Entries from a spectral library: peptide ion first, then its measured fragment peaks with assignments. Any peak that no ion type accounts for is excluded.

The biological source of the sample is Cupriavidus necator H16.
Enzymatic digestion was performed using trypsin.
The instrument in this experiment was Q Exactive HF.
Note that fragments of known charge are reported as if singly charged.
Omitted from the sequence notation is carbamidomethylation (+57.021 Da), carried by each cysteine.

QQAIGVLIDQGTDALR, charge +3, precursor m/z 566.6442
<pre>
101.071 (rel. 33) [a1]
129.102 (rel. 19) [internal-GV-CO]
157.097 (rel. 7) [internal-GV]
157.134 (rel. 15) [internal-AI-CO]
158.092 (rel. 17) [y1-NH3]
175.119 (rel. 71) [y1]
185.128 (rel. 12) [internal-AI]
187.072 (rel. 9) [internal-DA]
199.181 (rel. 29) [internal-LI-CO]
201.124 (rel. 11) [internal-ID-CO]
227.175 (rel. 12) [internal-LI]
229.119 (rel. 18) [internal-ID]
239.114 (rel. 18) [b2-H2O]
240.098 (rel. 32) [b2-NH3]
242.150 (rel. 11) [internal-AIG]
244.093 (rel. 18) [internal-DQ]
257.125 (rel. 29) [b2]
288.204 (rel. 11) [y2]
310.151 (rel. 12) [b3-H2O]
311.134 (rel. 34) [b3-NH3]
328.161 (rel. 15) [b3]
341.220 (rel. 9) [internal-AIGV]
345.139 (rel. 7) [internal-GTDA]
359.240 (rel. 71) [y3]
370.208 (rel. 9) [internal-QAIG]
423.235 (rel. 7) [b4-H2O]
424.220 (rel. 16) [b4-NH3]
441.244 (rel. 16) [b4]
474.265 (rel. 19) [y4]
480.254 (rel. 10) [b5-H2O]
481.241 (rel. 27) [b5-NH3]
498.268 (rel. 10) [b5]
569.344 (rel. 8) [a6]
575.317 (rel. 11) [y5]
579.326 (rel. 22) [b6-H2O]
580.312 (rel. 29) [b6-NH3]
597.339 (rel. 43) [b6]
614.323 (rel. 10) [y6-H2O]
632.335 (rel. 100) [y6]
692.408 (rel. 11) [b7-H2O]
693.396 (rel. 9) [b7-NH3]
710.421 (rel. 19) [b7]
742.385 (rel. 9) [y7-H2O]
743.368 (rel. 26) [y7-NH3]
760.387 (rel. 36) [y7]
857.413 (rel. 12) [y8-H2O]
858.401 (rel. 11) [y8-NH3]
875.422 (rel. 99) [y8]
988.507 (rel. 16) [y9]
</pre>
Reliability: very high, 99%

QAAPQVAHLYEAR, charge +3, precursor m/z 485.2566
<pre>
101.072 (rel. 28) [a1]
110.072 (rel. 100) [immonium H]
136.076 (rel. 49) [immonium Y]
172.108 (rel. 16) [a2]
175.119 (rel. 29) [y1]
182.093 (rel. 19) [b2-H2O]
183.076 (rel. 14) [b2-NH3]
198.123 (rel. 11) [internal-PQ-CO]
200.103 (rel. 11) [b2]
226.118 (rel. 35) [internal-PQ]
246.156 (rel. 32) [y2]
253.132 (rel. 12) [b3-H2O]
375.196 (rel. 11) [y3]
538.262 (rel. 19) [y4]
651.345 (rel. 22) [y5]
788.406 (rel. 10) [y6]
</pre>
Reliability: very high, 99%

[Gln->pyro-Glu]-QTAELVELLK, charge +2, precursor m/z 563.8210
<pre>
102.056 (rel. 80) [immonium E]
129.103 (rel. 24) [y1-H2O]
130.087 (rel. 46) [y1-NH3]
147.113 (rel. 65) [y1]
173.092 (rel. 23) [internal-TA]
185.092 (rel. 17) [a2]
195.076 (rel. 14) [b2-H2O]
201.087 (rel. 100) [internal-AE]
213.161 (rel. 16) [internal-LV]
215.141 (rel. 16) [internal-EL-CO]
229.119 (rel. 26) [internal-VE]
243.134 (rel. 15) [internal-EL]
260.198 (rel. 54) [y2]
266.115 (rel. 29) [b3-H2O]
284.125 (rel. 21) [b3]
342.203 (rel. 35) [internal-ELV]
373.281 (rel. 24) [y3]
413.167 (rel. 46) [b4]
455.283 (rel. 15) [internal-LVEL]
502.325 (rel. 34) [y4]
601.391 (rel. 46) [y5]
714.472 (rel. 39) [y6]
</pre>
Reliability: very high, 99%

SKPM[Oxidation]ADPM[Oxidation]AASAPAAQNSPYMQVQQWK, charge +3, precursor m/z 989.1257
<pre>
129.102 (rel. 74) [y1-H2O]
130.086 (rel. 23) [y1-NH3]
141.102 (rel. 35) [internal-AP-CO]
147.113 (rel. 25) [y1]
159.092 (rel. 20) [immonium W]
169.098 (rel. 66) [internal-AP]
200.103 (rel. 24) [internal-AQ]
202.082 (rel. 10) [internal-NS]
216.135 (rel. 31) [b2]
228.135 (rel. 11) [internal-QV]
233.128 (rel. 11) [internal-PY-CO]
240.134 (rel. 54) [internal-APA]
245.096 (rel. 25) [internal-PM[Oxidation]]
261.124 (rel. 16) [internal-PY]
316.132 (rel. 17) [internal-PM[Oxidation]A]
333.193 (rel. 34) [y2]
368.193 (rel. 30) [internal-PAAQ]
387.171 (rel. 11) [internal-PM[Oxidation]AA]
431.160 (rel. 53) [internal-PM[Oxidation]AD]
444.224 (rel. 13) [y3-NH3]
445.694 (rel. 16) [b8^2]
461.250 (rel. 10) [y3]
481.206 (rel. 11) [b9^2]
572.287 (rel. 14) [y4-NH3]
589.310 (rel. 36) [y4]
646.289 (rel. 29) [b6]
688.379 (rel. 20) [y5]
799.408 (rel. 12) [y6-NH3]
816.432 (rel. 14) [y6]
947.467 (rel. 16) [y7]
948.476 (rel. 18) [y7 isotope]
1190.524 (rel. 58) [b12]
1207.588 (rel. 100) [y9]
1294.624 (rel. 37) [y10]
1408.672 (rel. 30) [y11]
</pre>
Reliability: very high, 99%